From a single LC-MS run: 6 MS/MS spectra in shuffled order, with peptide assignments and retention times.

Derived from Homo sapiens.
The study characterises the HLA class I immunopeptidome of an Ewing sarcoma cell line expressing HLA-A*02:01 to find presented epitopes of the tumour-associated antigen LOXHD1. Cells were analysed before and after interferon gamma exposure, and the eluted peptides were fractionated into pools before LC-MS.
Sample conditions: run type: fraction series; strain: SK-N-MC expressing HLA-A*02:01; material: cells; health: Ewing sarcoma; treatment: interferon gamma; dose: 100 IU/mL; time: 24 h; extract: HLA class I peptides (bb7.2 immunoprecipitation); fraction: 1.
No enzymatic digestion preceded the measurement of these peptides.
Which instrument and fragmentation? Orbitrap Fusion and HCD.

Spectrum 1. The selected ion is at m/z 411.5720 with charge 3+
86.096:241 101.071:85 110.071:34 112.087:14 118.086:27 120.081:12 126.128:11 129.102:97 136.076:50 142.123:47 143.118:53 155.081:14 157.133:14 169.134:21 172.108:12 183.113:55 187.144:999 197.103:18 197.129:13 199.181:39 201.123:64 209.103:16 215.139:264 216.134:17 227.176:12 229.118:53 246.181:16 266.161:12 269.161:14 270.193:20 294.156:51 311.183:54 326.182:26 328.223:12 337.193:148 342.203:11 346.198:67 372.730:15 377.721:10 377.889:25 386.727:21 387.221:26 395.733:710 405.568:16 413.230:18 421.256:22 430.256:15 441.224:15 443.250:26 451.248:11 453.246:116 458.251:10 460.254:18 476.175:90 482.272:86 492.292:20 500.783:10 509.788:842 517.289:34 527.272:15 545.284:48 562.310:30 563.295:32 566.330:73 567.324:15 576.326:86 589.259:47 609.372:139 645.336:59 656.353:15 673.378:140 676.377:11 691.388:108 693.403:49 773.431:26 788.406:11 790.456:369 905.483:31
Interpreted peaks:
118.086: y1 +V
246.181: y2 +K
693.403: y6
790.456: y7 +P
395.733: y7²⁺
905.483: y8 +D
453.246: y8²⁺
509.788: y9²⁺ +L
566.330: y10²⁺ +L
377.889: y10³⁺
215.139: b2 +TL
328.223: b3 +L
443.250: b4 +D
676.377: y6-NH3
773.431: y7-NH3
386.727: y7-H2O²⁺
387.221: y7-NH3²⁺
500.783: y9-H2O²⁺
197.129: b2-H2O
187.144: a2
405.568: p-H2O³⁺
155.081: internal PG
199.181: internal LL-CO
201.123: internal LD-CO
216.134: internal SK
227.176: internal LL
229.118: internal LD
311.183: internal PGR
342.203: internal LLD
458.251: internal PGRF
545.284: internal PGRFS
673.378: internal PGRFSK
86.096: Imm-L/I
112.087: Imm-R-NH3
120.081: Imm-F
Leading candidate: TLLDPGRFSKV
Certainty: 0.99
Recorded at 59.4 min

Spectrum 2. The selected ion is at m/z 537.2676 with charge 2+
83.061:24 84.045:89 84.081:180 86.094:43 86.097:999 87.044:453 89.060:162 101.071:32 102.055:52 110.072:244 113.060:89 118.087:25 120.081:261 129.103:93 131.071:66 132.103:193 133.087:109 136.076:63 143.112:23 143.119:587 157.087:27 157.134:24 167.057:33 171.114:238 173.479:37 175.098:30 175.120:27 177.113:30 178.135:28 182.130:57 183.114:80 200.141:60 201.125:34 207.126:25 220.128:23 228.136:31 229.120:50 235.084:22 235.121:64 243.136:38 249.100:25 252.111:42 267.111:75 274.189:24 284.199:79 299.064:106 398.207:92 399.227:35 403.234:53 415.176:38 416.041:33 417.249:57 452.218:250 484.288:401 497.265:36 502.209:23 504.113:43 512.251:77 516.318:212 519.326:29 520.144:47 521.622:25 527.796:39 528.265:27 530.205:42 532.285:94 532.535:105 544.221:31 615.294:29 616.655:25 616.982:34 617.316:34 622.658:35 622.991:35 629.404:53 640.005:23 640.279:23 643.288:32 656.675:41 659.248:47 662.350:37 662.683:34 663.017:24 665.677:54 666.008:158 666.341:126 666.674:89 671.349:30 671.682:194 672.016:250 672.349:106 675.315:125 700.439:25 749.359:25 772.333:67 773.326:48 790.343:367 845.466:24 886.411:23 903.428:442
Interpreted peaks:
132.103: y1 +I
398.207: y3 +HE
512.251: y4 +N
675.315: y5 +Y
790.343: y6 +D
903.428: y7 +L
452.218: y7²⁺
171.114: b2 +GI
284.199: b3 +L
399.227: b4 +D
243.136: y2-H2O
772.333: y6-H2O
143.119: a2
528.265: p-H2O²⁺
201.125: internal LD-CO
229.120: internal LD
249.100: internal HE-H2O
252.111: internal NH
267.111: internal HE
415.176: internal YNH
530.205: internal DYNH
544.221: internal YNHE
84.045: Imm-E-H2O
86.097: Imm-L/I
102.055: Imm-E
110.072: Imm-H
136.076: Imm-Y
Leading candidate: GILDYNHEI
Certainty: 0.99
Recorded at 66.8 min

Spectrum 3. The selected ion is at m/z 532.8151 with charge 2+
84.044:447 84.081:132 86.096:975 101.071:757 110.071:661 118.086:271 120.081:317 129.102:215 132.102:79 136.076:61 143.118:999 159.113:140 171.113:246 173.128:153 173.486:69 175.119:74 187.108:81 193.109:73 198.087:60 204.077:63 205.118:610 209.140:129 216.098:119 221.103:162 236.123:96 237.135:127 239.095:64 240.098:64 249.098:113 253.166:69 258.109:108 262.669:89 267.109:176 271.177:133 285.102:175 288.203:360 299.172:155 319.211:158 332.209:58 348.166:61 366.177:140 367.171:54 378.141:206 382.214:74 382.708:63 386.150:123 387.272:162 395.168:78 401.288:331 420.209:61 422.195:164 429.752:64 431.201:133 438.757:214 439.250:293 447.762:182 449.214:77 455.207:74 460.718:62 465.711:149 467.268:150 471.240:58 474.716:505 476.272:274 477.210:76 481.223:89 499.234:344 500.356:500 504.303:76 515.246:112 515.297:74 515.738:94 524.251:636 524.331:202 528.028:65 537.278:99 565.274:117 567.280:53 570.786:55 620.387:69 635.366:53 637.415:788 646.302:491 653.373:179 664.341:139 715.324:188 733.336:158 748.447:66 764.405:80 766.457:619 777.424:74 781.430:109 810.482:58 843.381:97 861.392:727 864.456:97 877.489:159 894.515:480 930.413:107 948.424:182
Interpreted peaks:
132.102: y1 +L
288.203: y2 +R
401.288: y3 +I
500.356: y4 +V
637.415: y5 +H
319.211: y5²⁺
766.457: y6 +E
894.515: y7 +Q
447.762: y7²⁺
504.303: y8²⁺ +L
171.113: b2 +GL
299.172: b3 +Q
565.274: b5 +EH
664.341: b6 +V
777.424: b7 +I
467.268: b8²⁺ +R
620.387: y5-NH3
748.447: y6-H2O
877.489: y7-NH3
438.757: y7-H2O²⁺
439.250: y7-NH3²⁺
143.118: a2
271.177: a3
537.278: a5
348.166: internal EHV-H2O
366.177: internal EHV
395.168: internal QEH
84.044: Imm-E-H2O
86.096: Imm-L/I
101.071: Imm-Q
110.071: Imm-H
Leading candidate: GLQEHVIRL
Certainty: 0.99
Likely interfering peptide: HM(ox)TIFSQSV [z=2] - y1 118.086, y2 205.118, b2 285.102, b3 386.150, y4 420.209, b4 499.234, y5 567.280, b5 646.302, b6 733.336, b7 861.392, b8 948.424
Recorded at 50.6 min

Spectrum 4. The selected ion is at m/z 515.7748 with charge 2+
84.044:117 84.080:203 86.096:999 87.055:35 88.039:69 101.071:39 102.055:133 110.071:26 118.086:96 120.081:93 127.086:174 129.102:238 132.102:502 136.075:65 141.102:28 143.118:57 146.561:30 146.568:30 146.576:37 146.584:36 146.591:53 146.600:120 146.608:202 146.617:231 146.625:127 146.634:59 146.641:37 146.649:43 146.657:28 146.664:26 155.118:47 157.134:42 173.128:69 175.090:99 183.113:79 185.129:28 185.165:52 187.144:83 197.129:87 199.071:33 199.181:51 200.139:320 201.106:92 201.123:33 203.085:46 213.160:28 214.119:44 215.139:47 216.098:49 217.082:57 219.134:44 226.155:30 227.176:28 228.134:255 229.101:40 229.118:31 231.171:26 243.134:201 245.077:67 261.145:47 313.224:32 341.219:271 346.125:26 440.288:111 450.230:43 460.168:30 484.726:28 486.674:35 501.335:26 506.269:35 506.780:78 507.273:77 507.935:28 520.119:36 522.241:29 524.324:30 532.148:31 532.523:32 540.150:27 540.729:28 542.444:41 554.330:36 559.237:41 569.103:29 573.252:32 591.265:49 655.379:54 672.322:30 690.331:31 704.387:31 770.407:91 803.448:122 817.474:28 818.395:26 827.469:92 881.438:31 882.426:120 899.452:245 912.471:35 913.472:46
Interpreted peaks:
132.102: y1 +L
261.145: y2 +E
591.265: y5 +NTD
690.331: y6 +V
228.134: b2 +NL
341.219: b3 +I
440.288: b4 +V
554.330: b5 +N
655.379: b6 +T
770.407: b7 +D
899.452: b8 +E
243.134: y2-H2O
573.252: y5-H2O
672.322: y6-H2O
881.438: b8-H2O
882.426: b8-NH3
87.055: a1
200.139: a2
313.224: a3
185.165: internal IV-CO
199.071: internal TD-H2O
199.181: internal LI-CO
213.160: internal IV
214.119: internal VN
216.098: internal NT
217.082: internal TD
227.176: internal LI
245.077: internal DE
346.125: internal TDE
460.168: internal NTDE
84.044: Imm-E-H2O
86.096: Imm-L/I
88.039: Imm-D
102.055: Imm-E
Leading candidate: NLIVNTDEL
Certainty: 0.99
Recorded at 79.1 min

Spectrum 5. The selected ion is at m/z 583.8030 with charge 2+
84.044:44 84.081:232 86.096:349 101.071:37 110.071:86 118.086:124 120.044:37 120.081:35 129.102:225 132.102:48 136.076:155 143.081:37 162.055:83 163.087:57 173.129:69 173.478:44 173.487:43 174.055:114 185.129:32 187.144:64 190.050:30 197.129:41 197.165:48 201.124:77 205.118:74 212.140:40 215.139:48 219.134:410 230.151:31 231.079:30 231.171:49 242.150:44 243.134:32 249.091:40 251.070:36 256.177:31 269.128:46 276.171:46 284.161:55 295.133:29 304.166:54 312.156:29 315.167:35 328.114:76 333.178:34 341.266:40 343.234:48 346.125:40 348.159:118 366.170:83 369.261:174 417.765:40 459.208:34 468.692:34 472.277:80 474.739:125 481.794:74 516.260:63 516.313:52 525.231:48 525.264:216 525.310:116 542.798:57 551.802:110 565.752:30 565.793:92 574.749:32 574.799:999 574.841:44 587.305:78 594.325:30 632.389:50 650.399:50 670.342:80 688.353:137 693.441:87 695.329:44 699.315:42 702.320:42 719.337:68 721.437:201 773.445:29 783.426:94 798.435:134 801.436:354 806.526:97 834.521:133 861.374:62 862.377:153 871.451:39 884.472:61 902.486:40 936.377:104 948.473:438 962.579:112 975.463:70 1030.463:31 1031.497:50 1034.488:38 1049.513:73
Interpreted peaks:
118.086: y1 +V
219.134: y2 +T
366.170: y3 +M(ox)
695.329: y6 +DTL
230.151: b2 +KT
343.234: b3 +I
472.277: b4 +E
587.305: b5 +D
688.353: b6 +T
801.436: b7 +L
948.473: b8 +M(ox)
474.739: b8²⁺
1049.513: b9 +T
525.264: b9²⁺
201.124: y2-H2O
348.159: y3-H2O
212.140: b2-H2O
670.342: b6-H2O
783.426: b7-H2O
884.472: b8-CH4SO
516.260: b9-H2O²⁺
773.445: a7
551.802: p-CH4SO²⁺
574.799: p-H2O²⁺
187.144: internal TI-CO
197.129: internal TI-H2O
215.139: internal TI
231.079: internal M(ox)T-H2O
243.134: internal IE
249.091: internal M(ox)T
328.114: internal EDT-H2O
346.125: internal EDT
459.208: internal TIED
84.044: Imm-E-H2O
84.081: Imm-K-NH3
86.096: Imm-L/I
Leading candidate: KTIEDTLM(ox)TV
Certainty: 0.99
Likely interfering peptide: RVLPPSALQSV [z=2] - y2 205.118, b2 256.177, y3 333.178, b3 369.261, b6 650.399, b7 721.437, y8 798.435, b8 834.521, b9 962.579
Recorded at 58.8 min

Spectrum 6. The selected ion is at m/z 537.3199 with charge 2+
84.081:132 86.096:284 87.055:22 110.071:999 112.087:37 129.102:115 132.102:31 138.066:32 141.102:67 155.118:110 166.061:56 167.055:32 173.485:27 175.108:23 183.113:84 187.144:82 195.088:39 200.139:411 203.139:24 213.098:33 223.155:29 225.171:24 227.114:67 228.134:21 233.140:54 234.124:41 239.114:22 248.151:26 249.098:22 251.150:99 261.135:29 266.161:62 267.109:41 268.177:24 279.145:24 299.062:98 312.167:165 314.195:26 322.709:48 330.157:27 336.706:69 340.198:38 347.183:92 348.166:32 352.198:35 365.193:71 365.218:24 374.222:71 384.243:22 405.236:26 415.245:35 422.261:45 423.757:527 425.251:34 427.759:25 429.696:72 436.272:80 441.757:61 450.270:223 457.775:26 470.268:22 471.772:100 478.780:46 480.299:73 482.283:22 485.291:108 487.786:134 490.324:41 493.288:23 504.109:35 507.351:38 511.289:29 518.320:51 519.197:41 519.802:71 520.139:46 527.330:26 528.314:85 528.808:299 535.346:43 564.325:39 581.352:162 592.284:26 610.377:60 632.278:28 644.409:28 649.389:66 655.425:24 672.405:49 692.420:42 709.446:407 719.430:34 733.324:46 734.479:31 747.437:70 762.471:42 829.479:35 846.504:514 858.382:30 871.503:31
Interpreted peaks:
175.108: y2 +GV
312.167: y3 +H
425.251: y4 +I
581.352: y5 +R
709.446: y6 +K
846.504: y7 +H
423.757: y7²⁺
480.299: y8²⁺ +I
228.134: b2 +NI
365.193: b3 +H
493.288: b4 +K
649.389: b5 +R
762.471: b6 +I
450.270: b7²⁺ +H
478.780: b8²⁺ +G
564.325: y5-NH3
692.420: y6-NH3
829.479: y7-NH3
415.245: y7-NH3²⁺
347.183: b3-H2O
348.166: b3-NH3
441.757: b7-NH3²⁺
470.268: b8-NH3²⁺
87.055: a1
200.139: a2
734.479: a6
528.314: p-H2O²⁺
528.808: p-NH3²⁺
195.088: internal HG
223.155: internal IH-CO
251.150: internal IH
266.161: internal HK
422.261: internal HKR
535.346: internal IHKR
84.081: Imm-K-NH3
86.096: Imm-L/I
110.071: Imm-H
112.087: Imm-R-NH3
Leading candidate: NIHKRIHGV
Certainty: 0.99
Recorded at 22.8 min